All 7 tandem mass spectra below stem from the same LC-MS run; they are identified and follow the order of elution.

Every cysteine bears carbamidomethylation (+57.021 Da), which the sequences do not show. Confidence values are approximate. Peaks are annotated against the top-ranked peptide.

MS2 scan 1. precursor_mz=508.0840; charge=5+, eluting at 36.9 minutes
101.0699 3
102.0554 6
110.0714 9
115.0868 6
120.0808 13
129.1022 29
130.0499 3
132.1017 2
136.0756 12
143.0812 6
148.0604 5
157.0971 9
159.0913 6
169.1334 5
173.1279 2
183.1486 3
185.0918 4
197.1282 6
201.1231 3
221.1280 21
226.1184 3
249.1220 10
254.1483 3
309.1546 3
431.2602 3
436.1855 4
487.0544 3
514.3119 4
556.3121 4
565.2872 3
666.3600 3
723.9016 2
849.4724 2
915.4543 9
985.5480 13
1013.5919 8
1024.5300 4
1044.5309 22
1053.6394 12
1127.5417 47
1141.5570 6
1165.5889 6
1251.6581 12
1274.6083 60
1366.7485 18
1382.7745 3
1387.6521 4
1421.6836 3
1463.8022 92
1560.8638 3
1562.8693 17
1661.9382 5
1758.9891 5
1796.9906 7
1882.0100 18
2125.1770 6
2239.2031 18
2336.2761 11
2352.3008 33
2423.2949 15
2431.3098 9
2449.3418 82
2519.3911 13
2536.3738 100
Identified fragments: 101.0699 [imm. Q], 102.0554 [imm. E], 110.0714 [imm. H], 132.1017 [y1], 136.0756 [imm. Y], 157.0971 [a2], 185.0918 [b2], 666.3600 [y17+++], 849.4724 [y14++], 1053.6394 [y9], 1560.8638 [y13], 1796.9906 [y15], 2125.1770 [y18], 2239.2031 [y19], 2352.3008 [y20], 2431.3098 [y21-H2O], 2449.3418 [y21], 2536.3738 [parent]
Proposed peptide: SPLNKAEVHESYKHLKSLQSKL
Certainty: 90%
Formula: C113H186N32O34 | Cleavages seen: 10 of 21

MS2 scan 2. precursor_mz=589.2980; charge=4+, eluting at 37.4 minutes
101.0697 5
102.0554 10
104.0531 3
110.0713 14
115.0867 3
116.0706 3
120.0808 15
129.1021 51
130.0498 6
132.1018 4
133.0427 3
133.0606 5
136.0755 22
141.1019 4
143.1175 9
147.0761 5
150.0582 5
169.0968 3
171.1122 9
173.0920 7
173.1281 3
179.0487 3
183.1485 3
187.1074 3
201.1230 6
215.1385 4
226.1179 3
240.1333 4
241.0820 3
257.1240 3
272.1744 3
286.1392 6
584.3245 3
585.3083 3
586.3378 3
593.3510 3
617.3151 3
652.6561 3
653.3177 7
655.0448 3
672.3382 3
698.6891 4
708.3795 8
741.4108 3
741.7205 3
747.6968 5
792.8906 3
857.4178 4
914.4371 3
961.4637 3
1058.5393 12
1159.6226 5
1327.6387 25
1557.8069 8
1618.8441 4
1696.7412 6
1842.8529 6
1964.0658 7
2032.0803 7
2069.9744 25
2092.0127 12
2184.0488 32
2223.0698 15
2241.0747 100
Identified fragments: 102.0554 [imm. E], 104.0531 [imm. M], 110.0713 [imm. H], 143.1175 [a2], 150.0582 [y1], 171.1122 [b2], 173.1281 [int TV-CO], 201.1230 [int TV], 286.1392 [int GLD], 652.6561 [y17+++], 747.6968 [y20+++], 792.8906 [y14++], 857.4178 [y15++], 1058.5393 [y9], 1327.6387 [y12], 1842.8529 [y16], 2184.0488 [y19], 2223.0698 [y20-H2O], 2241.0747 [y20]
Proposed peptide: LGLDLEEKEPGDHERAKSTVM
Certainty: 90%
Formula: C99H164N28O36S | Cleavages seen: 9 of 20

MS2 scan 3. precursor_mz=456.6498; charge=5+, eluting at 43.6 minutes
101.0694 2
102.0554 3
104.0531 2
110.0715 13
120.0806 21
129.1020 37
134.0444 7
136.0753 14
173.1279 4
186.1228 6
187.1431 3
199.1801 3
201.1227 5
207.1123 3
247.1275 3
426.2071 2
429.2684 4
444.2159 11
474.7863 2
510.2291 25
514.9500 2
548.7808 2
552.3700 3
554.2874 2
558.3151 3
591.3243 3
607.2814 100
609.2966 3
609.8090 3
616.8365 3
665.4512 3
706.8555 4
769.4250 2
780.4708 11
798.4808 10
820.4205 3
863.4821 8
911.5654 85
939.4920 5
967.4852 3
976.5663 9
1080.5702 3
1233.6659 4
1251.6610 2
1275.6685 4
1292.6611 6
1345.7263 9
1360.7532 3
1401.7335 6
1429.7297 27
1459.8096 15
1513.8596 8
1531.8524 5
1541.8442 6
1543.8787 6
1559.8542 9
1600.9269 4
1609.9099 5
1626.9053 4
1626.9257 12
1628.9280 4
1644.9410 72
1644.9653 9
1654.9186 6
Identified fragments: 102.0554 [imm. E], 110.0715 [imm. H], 120.0806 [imm. F], 136.0753 [imm. Y], 186.1228 [b2], 426.2071 [int PGRD], 510.2291 [y4], 558.3151 [b14+++], 591.3243 [y10-H2O++], 607.2814 [y5], 820.4205 [b7], 939.4920 [a8], 967.4852 [b8], 1080.5702 [b9], 1345.7263 [b11], 1459.8096 [y12], 1531.8524 [a13], 1541.8442 [b13-H2O], 1559.8542 [b13], 1654.9186 [b14-H2O]
Proposed peptide: GKVKYDEFIHKITLPGRDY
Certainty: 90%
Formula: C106H163N27O29 | Cleavages seen: 8 of 18

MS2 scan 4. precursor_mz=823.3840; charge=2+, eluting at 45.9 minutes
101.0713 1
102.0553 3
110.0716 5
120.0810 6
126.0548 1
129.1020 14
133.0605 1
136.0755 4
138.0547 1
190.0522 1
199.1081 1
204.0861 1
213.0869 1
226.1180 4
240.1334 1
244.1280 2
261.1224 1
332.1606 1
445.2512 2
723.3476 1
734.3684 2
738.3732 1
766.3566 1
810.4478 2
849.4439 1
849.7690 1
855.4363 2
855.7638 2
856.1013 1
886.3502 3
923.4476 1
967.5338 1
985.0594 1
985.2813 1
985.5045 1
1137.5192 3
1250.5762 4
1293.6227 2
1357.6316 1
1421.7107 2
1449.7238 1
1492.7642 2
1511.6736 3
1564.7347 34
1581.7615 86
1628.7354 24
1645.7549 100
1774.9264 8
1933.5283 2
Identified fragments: 102.0553 [imm. E], 120.0810 [imm. F], 133.0605 [y1], 136.0755 [imm. Y], 190.0522 [b1], 445.2512 [y4], 723.3476 [y6], 1137.5192 [b9-CH4SO], 1293.6227 [b10-CH4SO], 1357.6316 [b10], 1645.7549 [parent]
Proposed peptide: [Acetyl]-M[Oxidation]FLTRSEYDRGVN
Certainty: 90%
Formula: C70H108N20O24S | Cleavages seen: 5 of 12

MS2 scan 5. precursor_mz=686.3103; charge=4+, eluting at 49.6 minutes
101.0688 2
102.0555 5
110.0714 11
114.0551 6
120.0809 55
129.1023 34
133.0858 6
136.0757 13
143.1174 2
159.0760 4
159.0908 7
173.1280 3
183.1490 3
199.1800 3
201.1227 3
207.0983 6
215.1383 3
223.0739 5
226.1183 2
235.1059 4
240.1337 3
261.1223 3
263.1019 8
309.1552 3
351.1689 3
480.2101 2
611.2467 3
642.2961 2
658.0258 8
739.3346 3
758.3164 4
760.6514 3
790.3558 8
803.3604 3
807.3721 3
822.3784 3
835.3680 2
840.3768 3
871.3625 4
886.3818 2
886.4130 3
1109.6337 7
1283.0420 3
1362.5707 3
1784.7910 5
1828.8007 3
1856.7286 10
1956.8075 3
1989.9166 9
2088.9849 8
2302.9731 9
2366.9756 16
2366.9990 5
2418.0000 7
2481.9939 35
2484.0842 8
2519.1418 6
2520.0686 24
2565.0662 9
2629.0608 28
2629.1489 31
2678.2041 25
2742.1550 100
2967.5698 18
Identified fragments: 102.0555 [imm. E], 114.0551 [b1], 120.0809 [imm. F], 136.0757 [imm. Y], 159.0760 [y2-CH4SO], 159.0908 [imm. W], 223.0739 [y2], 261.1223 [b2], 351.1689 [y3], 480.2101 [y4], 611.2467 [y5], 758.3164 [y6], 886.4130 [y7], 2629.1489 [y21]
Proposed peptide: [Acetyl]-AFDSTWKVDRSENYDKFMEKM[Oxidation]G
Certainty: 90%
Formula: C120H176N30O40S2 | Cleavages seen: 8 of 21

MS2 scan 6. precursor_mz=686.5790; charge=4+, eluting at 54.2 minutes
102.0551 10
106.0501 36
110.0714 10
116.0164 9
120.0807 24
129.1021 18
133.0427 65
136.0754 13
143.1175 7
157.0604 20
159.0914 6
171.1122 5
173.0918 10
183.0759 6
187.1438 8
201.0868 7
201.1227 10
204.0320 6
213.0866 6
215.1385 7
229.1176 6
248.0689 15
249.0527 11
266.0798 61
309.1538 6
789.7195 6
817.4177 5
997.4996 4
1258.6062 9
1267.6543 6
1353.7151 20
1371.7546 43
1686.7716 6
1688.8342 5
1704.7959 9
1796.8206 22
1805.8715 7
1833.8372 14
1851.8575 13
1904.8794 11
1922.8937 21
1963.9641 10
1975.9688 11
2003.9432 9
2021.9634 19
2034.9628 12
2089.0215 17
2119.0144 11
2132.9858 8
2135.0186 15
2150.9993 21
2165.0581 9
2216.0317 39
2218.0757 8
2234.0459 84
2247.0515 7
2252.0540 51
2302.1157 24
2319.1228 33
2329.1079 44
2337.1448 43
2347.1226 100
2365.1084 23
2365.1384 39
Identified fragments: 102.0551 [a1], 106.0501 [y1], 110.0714 [imm. H], 120.0807 [imm. F], 133.0427 [imm. C(cam)], 143.1175 [int AV-CO], 171.1122 [int AV], 173.0918 [a2], 183.0759 [b2-H2O], 187.1438 [int TL-CO], 201.0868 [b2], 201.1227 [int VE-CO], 215.1385 [int TL], 229.1176 [int VE], 248.0689 [y2-H2O], 266.0798 [y2], 1686.7716 [b14-H2O], 1704.7959 [b14], 1833.8372 [b15-H2O], 1851.8575 [b15], 1904.8794 [b16-H2O], 1922.8937 [b16], 2003.9432 [b17-H2O], 2021.9634 [b17], 2132.9858 [b18-H2O], 2150.9993 [b18], 2234.0459 [b19-H2O], 2252.0540 [b19], 2337.1448 [a20], 2347.1226 [b20-H2O], 2365.1384 [b20]
Proposed peptide: EASNCFAIRHFENKFAVETLICS
Certainty: 90%
Formula: C120H183N33O37S2 | Cleavages seen: 10 of 22

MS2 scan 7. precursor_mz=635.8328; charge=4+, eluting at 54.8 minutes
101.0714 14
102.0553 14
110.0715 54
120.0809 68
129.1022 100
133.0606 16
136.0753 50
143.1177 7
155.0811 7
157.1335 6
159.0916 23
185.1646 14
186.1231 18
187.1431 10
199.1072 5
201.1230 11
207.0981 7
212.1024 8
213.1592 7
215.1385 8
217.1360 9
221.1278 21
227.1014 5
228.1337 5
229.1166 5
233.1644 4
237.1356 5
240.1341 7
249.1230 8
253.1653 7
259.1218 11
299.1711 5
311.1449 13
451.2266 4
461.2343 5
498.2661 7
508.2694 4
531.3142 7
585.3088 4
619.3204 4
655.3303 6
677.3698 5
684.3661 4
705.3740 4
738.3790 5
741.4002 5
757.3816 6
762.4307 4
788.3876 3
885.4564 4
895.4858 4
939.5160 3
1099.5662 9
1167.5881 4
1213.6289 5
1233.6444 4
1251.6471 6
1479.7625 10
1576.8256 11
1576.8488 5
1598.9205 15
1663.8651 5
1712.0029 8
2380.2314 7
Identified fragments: 101.0714 [imm. Q], 133.0606 [y1], 136.0753 [imm. Y], 159.0916 [imm. W], 299.1711 [b3], 498.2661 [b5], 655.3303 [y10-H2O++], 684.3661 [b7], 738.3790 [b8-NH3], 757.3816 [y11++], 939.5160 [b18-H2O++], 1099.5662 [y8], 1213.6289 [b12]
Proposed peptide: [Acetyl]-AGKQAVSASGKWLDGIRKWYYN
Certainty: 90%
Formula: C117H174N32O32 | Cleavages seen: 7 of 21

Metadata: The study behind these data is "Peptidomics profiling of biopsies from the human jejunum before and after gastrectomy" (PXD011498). The sample under study is from Homo sapiens. Experimental condition: material: jejunum biopsy tissue; extract: peptides, guanidine HCl homogenate, acetonitrile precipitation, HLB solid phase extraction, reduced and alkylated. Note that the peptides were measured with no protease digestion. The peptides were measured on Q Exactive.